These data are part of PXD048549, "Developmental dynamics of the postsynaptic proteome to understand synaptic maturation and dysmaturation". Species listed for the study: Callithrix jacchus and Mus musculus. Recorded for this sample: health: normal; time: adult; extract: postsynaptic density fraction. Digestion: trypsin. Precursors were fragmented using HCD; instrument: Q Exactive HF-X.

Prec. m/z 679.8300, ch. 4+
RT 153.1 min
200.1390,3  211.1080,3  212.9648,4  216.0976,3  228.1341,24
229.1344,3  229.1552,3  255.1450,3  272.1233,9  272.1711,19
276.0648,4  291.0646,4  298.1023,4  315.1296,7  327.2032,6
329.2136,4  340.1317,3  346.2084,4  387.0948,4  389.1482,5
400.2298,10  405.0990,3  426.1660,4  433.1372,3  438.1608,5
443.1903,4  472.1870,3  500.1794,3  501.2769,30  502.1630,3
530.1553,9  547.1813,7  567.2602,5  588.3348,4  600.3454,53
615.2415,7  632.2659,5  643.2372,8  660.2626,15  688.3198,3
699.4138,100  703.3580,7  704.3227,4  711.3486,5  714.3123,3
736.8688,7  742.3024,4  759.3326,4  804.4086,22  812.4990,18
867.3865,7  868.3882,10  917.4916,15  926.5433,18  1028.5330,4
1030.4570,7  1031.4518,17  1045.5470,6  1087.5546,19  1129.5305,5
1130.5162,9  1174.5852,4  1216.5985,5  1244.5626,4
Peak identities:
329.2136,y5++
736.8688,y13++
711.3486,y19+++
472.1870,b4+
1244.5626,b11+
1030.4570,b19++
340.1317,b3-H2O+
567.2602,b5-H2O+
Sequences that fit:
* EPMNLASQMNKPGMQESADKPTRR, probability 60%
* other, probability 40%